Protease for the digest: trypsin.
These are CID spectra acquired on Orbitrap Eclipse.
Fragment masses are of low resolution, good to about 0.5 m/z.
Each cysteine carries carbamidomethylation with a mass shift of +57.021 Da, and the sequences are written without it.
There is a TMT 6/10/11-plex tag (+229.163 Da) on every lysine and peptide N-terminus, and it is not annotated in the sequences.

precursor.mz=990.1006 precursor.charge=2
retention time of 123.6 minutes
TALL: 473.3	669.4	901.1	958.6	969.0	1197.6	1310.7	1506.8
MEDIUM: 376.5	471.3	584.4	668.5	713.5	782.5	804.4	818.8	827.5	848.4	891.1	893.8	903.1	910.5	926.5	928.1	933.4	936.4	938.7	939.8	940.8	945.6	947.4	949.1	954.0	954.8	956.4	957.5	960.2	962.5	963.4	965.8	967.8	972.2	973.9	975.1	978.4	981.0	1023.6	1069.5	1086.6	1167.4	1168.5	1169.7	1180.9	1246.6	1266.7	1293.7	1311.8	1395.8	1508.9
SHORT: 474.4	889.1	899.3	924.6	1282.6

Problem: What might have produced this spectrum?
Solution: QILENELQIPVPK - 0.99

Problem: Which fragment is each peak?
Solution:
471.3  b2
473.3  y2
474.4  y2 13C
584.4  b3
669.4  y4
713.5  b4
782.5  y5
827.5  b5
910.5  y6
956.4  b6
957.5  b6 13C
981.0  p-H2O^2+
1023.6  y7
1069.5  b7
1197.6  b8
1266.7  y9
1282.6  a9
1293.7  b9-NH3
1310.7  b9
1311.8  b9 13C
1395.8  y10
1506.8  b11
1508.9  y11

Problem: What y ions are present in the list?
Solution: y2, y4, y5, y6, y7, y9, y10 and y11.

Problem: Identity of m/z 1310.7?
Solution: That's b9 at m/z 1310.7, in other words the first 9 residues (QILENELQI), charge 1+.

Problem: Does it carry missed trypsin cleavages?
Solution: No site was missed.